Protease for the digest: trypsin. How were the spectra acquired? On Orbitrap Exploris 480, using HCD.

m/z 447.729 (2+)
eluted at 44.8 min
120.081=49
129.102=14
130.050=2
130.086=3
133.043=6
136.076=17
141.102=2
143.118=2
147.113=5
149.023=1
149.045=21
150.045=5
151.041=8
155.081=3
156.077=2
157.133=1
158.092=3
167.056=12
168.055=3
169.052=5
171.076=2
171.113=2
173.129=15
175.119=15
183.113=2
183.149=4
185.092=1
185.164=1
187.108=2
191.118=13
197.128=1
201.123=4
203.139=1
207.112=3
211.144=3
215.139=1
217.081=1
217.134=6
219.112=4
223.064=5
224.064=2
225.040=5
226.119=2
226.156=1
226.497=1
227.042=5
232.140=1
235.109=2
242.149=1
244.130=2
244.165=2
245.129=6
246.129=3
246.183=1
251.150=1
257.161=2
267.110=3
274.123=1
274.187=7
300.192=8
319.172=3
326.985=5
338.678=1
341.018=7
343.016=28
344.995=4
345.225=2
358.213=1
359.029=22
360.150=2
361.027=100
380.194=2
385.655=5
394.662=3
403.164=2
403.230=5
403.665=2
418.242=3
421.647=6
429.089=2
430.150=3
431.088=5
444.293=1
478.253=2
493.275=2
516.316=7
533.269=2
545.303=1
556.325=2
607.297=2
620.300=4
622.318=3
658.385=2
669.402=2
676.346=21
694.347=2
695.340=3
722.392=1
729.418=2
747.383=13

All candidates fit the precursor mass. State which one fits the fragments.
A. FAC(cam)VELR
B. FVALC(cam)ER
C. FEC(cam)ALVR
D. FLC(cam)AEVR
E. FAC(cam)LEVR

Option E.

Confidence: confident
Fragment annotation: 175.12 [y1], 274.19 [y2], 403.23 [y3], 516.32 [y4], 676.35 [y5], 338.68 [y5^2], 747.38 [y6], 219.11 [b2], 158.09 [y1-NH3], 257.16 [y2-NH3], 191.12 [a2], 403.16 [int C(cam)LE], 120.08 [imm. F], 133.04 [imm. C(cam)]